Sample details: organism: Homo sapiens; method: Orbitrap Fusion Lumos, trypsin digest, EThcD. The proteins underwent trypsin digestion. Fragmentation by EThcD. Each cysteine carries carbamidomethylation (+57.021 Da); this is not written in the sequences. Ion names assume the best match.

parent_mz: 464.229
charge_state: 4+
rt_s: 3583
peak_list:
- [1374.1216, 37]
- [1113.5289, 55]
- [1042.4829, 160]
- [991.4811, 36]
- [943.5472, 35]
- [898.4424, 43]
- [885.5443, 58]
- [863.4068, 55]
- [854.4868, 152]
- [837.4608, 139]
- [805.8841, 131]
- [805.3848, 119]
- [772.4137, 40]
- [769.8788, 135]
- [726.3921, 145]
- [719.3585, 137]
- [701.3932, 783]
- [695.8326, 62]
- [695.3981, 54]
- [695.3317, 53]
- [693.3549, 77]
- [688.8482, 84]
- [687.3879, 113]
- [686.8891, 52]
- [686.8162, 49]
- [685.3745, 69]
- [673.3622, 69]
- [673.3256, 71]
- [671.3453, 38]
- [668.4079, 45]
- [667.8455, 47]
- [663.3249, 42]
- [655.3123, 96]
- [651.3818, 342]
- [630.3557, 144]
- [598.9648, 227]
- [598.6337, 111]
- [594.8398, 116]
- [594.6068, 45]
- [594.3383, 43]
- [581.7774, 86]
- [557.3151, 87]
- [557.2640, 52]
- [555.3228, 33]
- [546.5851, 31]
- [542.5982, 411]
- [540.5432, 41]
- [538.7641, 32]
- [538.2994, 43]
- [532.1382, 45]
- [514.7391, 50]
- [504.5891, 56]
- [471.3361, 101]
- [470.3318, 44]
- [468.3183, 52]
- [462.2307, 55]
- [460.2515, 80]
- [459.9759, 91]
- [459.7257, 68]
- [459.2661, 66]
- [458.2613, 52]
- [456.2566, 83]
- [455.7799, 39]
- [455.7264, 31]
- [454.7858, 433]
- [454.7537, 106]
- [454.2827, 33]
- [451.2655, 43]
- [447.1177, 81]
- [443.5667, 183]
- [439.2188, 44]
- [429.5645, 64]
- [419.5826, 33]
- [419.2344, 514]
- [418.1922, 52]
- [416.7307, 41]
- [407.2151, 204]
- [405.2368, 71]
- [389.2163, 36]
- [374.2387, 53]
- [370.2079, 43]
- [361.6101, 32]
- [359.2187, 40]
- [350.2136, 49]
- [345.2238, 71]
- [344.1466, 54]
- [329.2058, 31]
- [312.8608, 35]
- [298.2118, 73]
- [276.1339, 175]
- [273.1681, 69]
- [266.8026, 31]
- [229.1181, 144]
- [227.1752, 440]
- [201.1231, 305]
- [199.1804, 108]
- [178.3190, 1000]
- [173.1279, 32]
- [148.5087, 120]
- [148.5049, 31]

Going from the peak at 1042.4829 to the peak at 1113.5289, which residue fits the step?
The spacing of 71.0460 matches alanine (A), whose residue mass is 71.0371.

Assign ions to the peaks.
y12 2+ 663.3249, y15 3+ 542.5982, z6 671.3453, z8 2+ 407.2151, z11 2+ 581.7774, z12 2+ 655.3123, z13 2+ 719.3585, z15 2+ 805.3848, b2 229.1181, b3 344.1466, c4 418.1922, c6 693.3549, c9 1042.4829, c10 1113.5289, c10 2+ 557.2640, c14 2+ 769.8788, a2 201.1231, prec-H2O 4+ 459.7257, prec-NH3 4+ 459.9759, z15 2+ 13C 805.8841

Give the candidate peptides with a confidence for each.
DLDGKFSFDAAKPEDAK - 0.99

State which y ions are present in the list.
y12 and y15.

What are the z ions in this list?
z6, z8, z11, z12, z13 and z15.

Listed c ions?
c4, c6, c9, c10 and c14.

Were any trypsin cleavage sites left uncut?
1: after K5.